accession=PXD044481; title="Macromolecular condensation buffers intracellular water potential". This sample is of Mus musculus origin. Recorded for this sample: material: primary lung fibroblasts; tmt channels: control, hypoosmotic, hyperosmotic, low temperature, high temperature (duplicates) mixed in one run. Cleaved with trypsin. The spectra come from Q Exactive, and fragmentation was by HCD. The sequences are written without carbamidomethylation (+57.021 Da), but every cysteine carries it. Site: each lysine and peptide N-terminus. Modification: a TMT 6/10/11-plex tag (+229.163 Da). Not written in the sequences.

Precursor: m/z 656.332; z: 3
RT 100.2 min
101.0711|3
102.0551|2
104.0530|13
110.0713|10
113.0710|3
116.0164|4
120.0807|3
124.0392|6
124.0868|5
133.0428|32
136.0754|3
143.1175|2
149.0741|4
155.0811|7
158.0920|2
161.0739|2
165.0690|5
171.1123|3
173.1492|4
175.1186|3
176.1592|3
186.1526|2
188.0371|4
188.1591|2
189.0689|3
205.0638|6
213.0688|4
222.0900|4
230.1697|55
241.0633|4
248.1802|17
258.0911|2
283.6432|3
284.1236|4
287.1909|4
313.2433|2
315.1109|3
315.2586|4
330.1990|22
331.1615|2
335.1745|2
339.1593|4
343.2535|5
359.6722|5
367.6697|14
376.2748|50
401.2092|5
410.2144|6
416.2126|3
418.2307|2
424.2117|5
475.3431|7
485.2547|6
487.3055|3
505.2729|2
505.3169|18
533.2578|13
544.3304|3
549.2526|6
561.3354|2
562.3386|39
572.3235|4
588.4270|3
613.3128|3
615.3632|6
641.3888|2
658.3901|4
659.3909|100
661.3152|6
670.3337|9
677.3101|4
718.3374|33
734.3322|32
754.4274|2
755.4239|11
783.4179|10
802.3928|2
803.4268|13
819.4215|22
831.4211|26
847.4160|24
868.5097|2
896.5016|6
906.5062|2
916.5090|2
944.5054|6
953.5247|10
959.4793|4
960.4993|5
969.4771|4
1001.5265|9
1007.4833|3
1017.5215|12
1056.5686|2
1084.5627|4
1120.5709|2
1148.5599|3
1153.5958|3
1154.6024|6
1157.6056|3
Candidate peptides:
* GM(+15.99)DQGLLGMCPGEK, 0.80
* GMDQGLLGM(+15.99)CPGEK, 0.20
The site of the modification is ambiguous.
Source protein: Peptidyl-prolyl cis-trans isomerase FKBP10 (Fkbp10, Q61576) | Observed mass: 1965.974 Da
Annotation (first sequence): 101.0711 (imm. Q) | 102.0551 (imm. E) | 104.0530 (imm. M) | 133.0428 (imm. C(cam)) | 143.1175 (int GL-CO) | 155.0811 (int PG) | 161.0739 (int GM-CO) | 171.1123 (int GL) | 189.0689 (int GM) | 230.1697 (cleaved tag) | 258.0911 (int CP) | 284.1236 (int PGE) | 287.1909 (b1+) | 315.1109 (int CPG) | 330.1990 (y4++) | 376.2748 (y1+) | 401.2092 (y5-H2O++) | 410.2144 (y5++) | 416.2126 (b2-H2O+) | 485.2547 (b3-CH4SO+) | 487.3055 (y2-H2O+) | 505.3169 (y2+) | 544.3304 (y3-H2O+) | 549.2526 (b3+) | 562.3386 (y3+) | 613.3128 (b4-CH4SO+) | 659.3909 (y4+) | 670.3337 (b5-CH4SO+) | 677.3101 (b4+) | 734.3322 (b5+) | 783.4179 (b6-CH4SO+) | 802.3928 (y5-NH3+) | 819.4215 (y5+) | 847.4160 (b6+) | 896.5016 (b7-CH4SO+) | 953.5247 (b8-CH4SO+) | 960.4993 (b7+) | 1007.4833 (y7+) | 1017.5215 (b8+) | 1084.5627 (b9-CH4SO+) | 1120.5709 (y8+) | 1148.5599 (b9+)